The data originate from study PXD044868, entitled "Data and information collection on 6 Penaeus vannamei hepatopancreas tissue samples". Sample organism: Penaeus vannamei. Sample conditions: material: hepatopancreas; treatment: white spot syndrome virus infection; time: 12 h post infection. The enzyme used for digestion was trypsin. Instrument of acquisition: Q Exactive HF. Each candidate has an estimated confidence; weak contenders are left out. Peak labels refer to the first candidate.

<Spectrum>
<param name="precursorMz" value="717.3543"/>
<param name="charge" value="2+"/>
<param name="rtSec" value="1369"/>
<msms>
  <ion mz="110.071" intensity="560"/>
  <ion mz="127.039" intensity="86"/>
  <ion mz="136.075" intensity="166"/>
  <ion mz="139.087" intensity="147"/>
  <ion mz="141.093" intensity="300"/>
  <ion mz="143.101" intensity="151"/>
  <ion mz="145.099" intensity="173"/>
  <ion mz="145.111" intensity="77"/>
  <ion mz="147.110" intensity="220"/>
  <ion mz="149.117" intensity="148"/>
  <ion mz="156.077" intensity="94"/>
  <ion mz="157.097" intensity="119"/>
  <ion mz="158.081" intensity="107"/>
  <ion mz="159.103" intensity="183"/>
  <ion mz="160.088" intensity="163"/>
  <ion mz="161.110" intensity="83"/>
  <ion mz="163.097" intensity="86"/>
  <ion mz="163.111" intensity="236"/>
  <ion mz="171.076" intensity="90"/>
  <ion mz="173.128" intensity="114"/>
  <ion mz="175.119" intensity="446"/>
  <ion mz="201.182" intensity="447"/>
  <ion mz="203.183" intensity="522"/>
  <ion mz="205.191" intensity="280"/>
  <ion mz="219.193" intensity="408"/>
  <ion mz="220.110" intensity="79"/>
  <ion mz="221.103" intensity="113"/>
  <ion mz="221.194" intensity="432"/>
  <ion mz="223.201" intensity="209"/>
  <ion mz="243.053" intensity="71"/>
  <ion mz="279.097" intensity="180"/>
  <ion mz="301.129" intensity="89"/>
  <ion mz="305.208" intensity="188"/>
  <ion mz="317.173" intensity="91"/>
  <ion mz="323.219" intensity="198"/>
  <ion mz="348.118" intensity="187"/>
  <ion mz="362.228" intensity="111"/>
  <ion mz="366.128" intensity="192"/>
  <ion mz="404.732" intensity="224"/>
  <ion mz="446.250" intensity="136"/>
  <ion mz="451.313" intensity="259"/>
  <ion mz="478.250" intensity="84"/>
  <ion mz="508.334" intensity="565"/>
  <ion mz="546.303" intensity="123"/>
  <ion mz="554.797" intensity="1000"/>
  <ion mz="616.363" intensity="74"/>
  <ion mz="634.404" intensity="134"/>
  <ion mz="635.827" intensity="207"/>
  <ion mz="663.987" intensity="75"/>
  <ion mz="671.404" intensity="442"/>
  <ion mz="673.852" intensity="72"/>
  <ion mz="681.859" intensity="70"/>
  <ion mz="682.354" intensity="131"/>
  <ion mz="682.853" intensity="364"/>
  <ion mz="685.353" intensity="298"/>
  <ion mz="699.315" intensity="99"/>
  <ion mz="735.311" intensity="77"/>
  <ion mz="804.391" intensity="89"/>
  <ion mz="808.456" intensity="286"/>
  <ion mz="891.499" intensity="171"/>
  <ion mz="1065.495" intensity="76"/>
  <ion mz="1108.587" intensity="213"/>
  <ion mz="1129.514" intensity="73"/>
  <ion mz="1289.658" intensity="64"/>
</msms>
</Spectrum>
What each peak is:
451.313: y1 +K[+304.2054]
508.334: y2 +G
671.404: y3 +Y
808.456: y4 +H
404.732: y4²⁺
478.250: y5²⁺ +M[+15.9949]
635.827: y8²⁺ +DSI
279.097: b2 +YD
366.128: b3 +S
891.499: y5-CH4SO
446.250: y5-CH4SO²⁺
348.118: b3-H2O
685.353: precursor-CH4SO²⁺
110.071: immonium H
136.075: immonium Y
Putative peptide: YDSIM[+15.9949]HYGK[+304.2054] (0.99)
Mods: oxidation on M5 and an iTRAQ 8-plex tag on K9
Calculated mass: 1432.6964 Da
Error: -1.6 ppm
Matched intensity: 31%
Cleavages seen: 8 of 8
Protein match: Metalloendopeptidase (C7M84_016044, A0A423SP21)
Organism: Penaeus vannamei
Observed mass: 1432.694 Da